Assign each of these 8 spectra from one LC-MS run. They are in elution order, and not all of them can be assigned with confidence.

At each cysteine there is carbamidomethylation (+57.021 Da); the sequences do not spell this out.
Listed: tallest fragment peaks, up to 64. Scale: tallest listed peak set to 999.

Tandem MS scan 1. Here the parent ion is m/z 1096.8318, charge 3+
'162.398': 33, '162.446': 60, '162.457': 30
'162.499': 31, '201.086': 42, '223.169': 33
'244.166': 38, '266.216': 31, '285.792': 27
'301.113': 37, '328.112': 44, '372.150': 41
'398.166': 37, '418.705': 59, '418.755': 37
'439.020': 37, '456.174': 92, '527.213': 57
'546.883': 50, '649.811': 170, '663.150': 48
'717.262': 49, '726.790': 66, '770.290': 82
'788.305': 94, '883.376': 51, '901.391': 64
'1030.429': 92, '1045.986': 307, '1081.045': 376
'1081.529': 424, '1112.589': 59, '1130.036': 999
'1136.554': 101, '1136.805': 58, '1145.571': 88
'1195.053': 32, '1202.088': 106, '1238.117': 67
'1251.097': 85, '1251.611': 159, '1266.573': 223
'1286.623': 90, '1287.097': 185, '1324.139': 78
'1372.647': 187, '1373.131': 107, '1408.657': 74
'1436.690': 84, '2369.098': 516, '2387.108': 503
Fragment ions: y2 +PK 244.166, y11 1266.573, y20 2+ 1045.986, y22 2+ +PA 1130.036, y24 2+ +IE 1251.097, y25 2+ +A 1286.623, y27 2+ +GD 1372.647, y29 2+ +GA 1436.690, b8 717.262, b9 +A 788.305, b10 +I 901.391, b11 +E 1030.429, y7-H2O 2+ 418.705, y22-H3PO4 2+ 1081.045, y23-H3PO4 2+ 1145.571, y24-H3PO4 2+ 1202.088, b3-H2O 328.112, b5-H2O 456.174, b6-H2O 527.213, b9-H2O 770.290, b10-H2O 883.376, internal EA 201.086, internal GAGD 301.113
Best match: ESEAGAGDAIEPAPAAEGEAAKPEGEATKET(ph)PK
Match probability: 0.70
Other contenders: ESEAGAGDAIEPAPAAEGEAAKPEGEAT(ph)KETPK 0.15
Too few site-determining ions to place the modification firmly.
Protein match: MARCKS-related protein-like (LOC113119555, A0A6P6RHG6)

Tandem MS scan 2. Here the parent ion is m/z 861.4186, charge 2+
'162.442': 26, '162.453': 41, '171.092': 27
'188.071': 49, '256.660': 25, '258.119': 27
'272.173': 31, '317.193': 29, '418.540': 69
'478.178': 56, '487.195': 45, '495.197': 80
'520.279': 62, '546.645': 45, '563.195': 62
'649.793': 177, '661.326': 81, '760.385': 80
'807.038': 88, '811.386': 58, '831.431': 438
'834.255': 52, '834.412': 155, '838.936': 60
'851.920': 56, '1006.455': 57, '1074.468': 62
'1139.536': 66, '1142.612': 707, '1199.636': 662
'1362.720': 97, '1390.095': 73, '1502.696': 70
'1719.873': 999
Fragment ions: y3 +AAR 317.193, y6 +QSE 661.326, y7 +V 760.385, y8 +A 831.431, y11 +PTI 1142.612, y12 +G 1199.636, b6-NH3 563.195
Best match: MGGNYGPTIAVQSEAAR
Match probability: 0.90
Other contenders: none in contention
Theoretical neutral mass: 1720.8203 Da | Protein match: Branched-chain-amino-acid aminotransferase (LOC113046709, A0A6P6JWF9)

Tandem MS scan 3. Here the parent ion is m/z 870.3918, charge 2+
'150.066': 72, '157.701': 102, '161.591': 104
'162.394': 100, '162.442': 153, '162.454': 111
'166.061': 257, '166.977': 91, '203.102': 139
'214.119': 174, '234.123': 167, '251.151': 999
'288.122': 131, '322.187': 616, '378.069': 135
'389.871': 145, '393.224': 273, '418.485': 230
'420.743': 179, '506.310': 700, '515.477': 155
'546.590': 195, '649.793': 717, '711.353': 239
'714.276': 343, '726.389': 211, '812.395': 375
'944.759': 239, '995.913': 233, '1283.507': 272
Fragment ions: y2 +SP 203.102, b2 +IH 251.151, b3 +A 322.187, b4 +A 393.224, b5 +L 506.310
Best match: IHAALSS(ph)LKGS(ph)PTNSP
Match probability: 0.30
Other contenders: IHAALS(ph)SLKGS(ph)PTNSP 0.25; IHAALSSLKGS(ph)PTNS(ph)P 0.10; IHAALSSLKGS(ph)PT(ph)NSP 0.10
Too few site-determining ions to place the modification firmly.

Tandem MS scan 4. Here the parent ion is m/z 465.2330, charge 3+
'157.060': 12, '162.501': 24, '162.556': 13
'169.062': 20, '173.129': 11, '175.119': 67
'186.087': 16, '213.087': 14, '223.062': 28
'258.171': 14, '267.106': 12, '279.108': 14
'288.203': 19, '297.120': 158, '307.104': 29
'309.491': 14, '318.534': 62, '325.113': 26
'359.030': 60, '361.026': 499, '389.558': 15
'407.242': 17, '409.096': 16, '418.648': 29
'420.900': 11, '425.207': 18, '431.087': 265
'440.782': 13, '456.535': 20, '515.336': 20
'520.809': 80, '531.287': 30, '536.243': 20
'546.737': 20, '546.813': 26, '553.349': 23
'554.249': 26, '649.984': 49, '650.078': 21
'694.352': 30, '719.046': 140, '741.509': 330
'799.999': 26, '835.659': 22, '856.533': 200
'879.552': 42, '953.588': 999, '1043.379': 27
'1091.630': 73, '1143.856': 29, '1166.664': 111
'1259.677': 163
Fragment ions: y1 +R 175.119, y4 +ALR 515.336, y4 2+ 258.171, y6 +LL 741.509, y7 +D 856.533, y8 +P 953.588, y9 2+ +S 520.809, y11-H3PO4 1166.664, b2-H2O 169.062, internal PD 213.087
Best match: EGS(ph)SPDLLALRR
Match probability: 0.90
Other contenders: EGSS(ph)PDLLALRR 0.05
Too few site-determining ions to place the modification firmly.
Theoretical neutral mass: 1392.6762 Da

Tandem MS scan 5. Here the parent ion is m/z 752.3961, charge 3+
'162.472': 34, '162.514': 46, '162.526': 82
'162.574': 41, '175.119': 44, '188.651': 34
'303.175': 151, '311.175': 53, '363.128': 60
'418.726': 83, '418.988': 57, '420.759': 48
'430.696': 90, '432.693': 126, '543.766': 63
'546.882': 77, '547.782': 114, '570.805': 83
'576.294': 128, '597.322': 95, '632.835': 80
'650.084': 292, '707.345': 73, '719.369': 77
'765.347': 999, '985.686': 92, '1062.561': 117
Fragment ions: y1 +R 175.119, y2 +Q 303.175, y6 765.347, y9 +ALI 1062.561, b9 2+ 547.782, b10 2+ +V 597.322, b11 2+ +A 632.835
Best match: IPRDQENQLVALIPYSDQR
Match probability: 0.90
Other contenders: none in contention
Theoretical neutral mass: 2254.1706 Da | Protein match: Transmembrane protein 106B (tmem106ba, A0A6P6QXR0)

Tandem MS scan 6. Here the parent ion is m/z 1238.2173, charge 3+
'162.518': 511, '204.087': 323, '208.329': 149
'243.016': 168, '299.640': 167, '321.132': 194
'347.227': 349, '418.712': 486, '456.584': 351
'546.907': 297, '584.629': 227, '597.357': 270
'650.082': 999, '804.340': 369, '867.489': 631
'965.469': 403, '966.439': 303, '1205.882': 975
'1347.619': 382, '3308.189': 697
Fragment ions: y3 +TVK 347.227, y8 965.469, y24 2+ 1347.619, b7 804.340, b17 2+ 966.439, y8-H3PO4 867.489
Best match: PSIEFDDSKPSWADQVEEEGDEGSLPS(ph)PKETVK
Match probability: 0.60
Other contenders: none in contention

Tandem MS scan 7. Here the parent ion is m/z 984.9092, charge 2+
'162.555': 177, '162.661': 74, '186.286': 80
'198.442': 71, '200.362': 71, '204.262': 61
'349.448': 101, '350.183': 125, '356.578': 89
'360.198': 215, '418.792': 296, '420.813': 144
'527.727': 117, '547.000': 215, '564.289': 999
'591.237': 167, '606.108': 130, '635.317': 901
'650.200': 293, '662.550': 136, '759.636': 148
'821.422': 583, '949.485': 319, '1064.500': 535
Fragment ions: y3 +GQR 360.198, y5 +GF 564.289, y6 +A 635.317, y8 +SV 821.422, y9 +Q 949.485, y10 +D 1064.500, b5 591.237
Best match: (pyro)-QYSQTS(ph)FDQSVAGFGQR
Match probability: 0.75
Other contenders: (pyro)-QYSQT(ph)SFDQSVAGFGQR 0.10
Too few site-determining ions to place the modification firmly.
Protein match: Synaptoporin-like isoform X1 (LOC113095539, A0A6P6P748)

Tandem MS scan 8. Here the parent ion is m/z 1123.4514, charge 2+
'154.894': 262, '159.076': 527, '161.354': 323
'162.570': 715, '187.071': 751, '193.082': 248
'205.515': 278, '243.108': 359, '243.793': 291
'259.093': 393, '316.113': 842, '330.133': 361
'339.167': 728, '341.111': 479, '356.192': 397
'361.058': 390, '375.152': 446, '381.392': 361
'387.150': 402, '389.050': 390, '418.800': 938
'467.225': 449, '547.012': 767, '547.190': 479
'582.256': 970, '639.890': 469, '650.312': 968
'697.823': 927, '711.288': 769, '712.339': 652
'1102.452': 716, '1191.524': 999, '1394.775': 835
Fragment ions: y2 +SS 193.082, b3 +(pyro)-QIN 339.167, b4 +Q 467.225, b5 +D 582.256, y4-H2O 375.152
Best match: (pyro)-QINQDEFKGFS(ph)YFGEEASS
Match probability: 0.75
Other contenders: (pyro)-QINQDEFKGFSY(ph)FGEEASS 0.15
Too few site-determining ions to place the modification firmly.
Protein match: Protein kinase C (LOC113111553, A0A6P6QFU1)

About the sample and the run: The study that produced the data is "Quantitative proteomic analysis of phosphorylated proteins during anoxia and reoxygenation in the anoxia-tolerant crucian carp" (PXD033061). Sampled organism(s): Carassius carassius. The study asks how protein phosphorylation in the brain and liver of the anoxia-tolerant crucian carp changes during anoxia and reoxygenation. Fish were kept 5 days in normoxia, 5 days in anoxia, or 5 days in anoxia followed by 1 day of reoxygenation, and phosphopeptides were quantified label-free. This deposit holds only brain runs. Sample conditions: material: brain; extract: phosphopeptides (TiO2 enrichment). Peptides were generated by digestion with trypsin. Which instrument? Q Exactive.